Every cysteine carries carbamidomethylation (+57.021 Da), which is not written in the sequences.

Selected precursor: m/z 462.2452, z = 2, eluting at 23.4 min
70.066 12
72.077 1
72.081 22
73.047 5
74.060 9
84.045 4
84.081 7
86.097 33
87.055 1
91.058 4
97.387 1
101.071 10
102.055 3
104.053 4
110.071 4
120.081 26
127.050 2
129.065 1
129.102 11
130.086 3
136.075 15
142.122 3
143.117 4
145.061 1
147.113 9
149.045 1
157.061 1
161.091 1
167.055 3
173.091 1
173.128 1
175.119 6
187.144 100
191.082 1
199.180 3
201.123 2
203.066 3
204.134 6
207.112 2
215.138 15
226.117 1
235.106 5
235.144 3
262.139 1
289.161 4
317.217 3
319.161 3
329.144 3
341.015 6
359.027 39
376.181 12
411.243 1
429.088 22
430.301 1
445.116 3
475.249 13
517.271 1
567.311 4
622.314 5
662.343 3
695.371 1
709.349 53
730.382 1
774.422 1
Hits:
* TISFVGGDK - 0.99
Calculated mass: 922.4760 Da | Mass error: -0.2 ppm | Share of listed intensity explained: 63% | Neutral mass: 922.476 Da | Order not fixed by the main ion series: T1-I2
Labelled peaks: 147.11 (y(1)); 262.14 (y(2)); 319.16 (y(3)); 376.18 (y(4)); 475.25 (y(5)); 622.31 (y(6)); 709.35 (y(7)); 215.14 (b(2)); 662.34 (b(7)); 129.10 (y(1)-18); 130.09 (y(1)-17); 74.06 (a(1)); 187.14 (a(2)); 173.13 (IS-28 internal); 201.12 (IS internal); 207.11 (SF-28 internal); 235.11 (SF internal); 329.14 (VGGD internal); 72.08 (Imm-V); 84.08 (Imm-K-17); 86.10 (Imm-L/I); 120.08 (Imm-F)

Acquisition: Recorded for this sample: material: salivary glands (mature females); extract: soluble protein, trypsin digest. Proteolytic enzyme: trypsin. The mass spectrometer was Q Exactive Plus.